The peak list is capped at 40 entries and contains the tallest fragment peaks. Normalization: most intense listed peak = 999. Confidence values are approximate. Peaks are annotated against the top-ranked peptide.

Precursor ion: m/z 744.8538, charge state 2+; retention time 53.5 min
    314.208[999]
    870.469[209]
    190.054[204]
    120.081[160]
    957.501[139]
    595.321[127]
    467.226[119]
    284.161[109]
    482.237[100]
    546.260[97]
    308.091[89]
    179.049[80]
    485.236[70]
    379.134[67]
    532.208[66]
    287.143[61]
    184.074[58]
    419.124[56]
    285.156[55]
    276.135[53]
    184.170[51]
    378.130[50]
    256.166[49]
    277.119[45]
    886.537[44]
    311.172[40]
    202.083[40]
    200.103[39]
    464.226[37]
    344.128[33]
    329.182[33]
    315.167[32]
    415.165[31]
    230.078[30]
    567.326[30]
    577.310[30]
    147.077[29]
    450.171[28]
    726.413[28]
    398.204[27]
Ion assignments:
m/z 870.47: y7
m/z 957.50: y8 +S
m/z 190.05: b1 +[Acetyl]-M[Oxidation]
m/z 419.12: b3 +DN
m/z 532.21: b4 +L
Interpretation: [Acetyl]-M[Oxidation]DNLSPEEVQLR - 90%
PTMs: acetylation on the N-terminus and oxidation on M1
Chemical formula: C61H101N17O24S
Theoretical neutral mass: 1487.6926 Da
Share of listed intensity explained: 18%
Bonds covered: 4 of 11
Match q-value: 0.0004
Taxon: Mus musculus

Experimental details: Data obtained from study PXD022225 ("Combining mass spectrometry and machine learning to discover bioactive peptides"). Species of origin: Mus musculus. There was no protease digestion in this experiment. For these spectra the fragmentation method was HCD.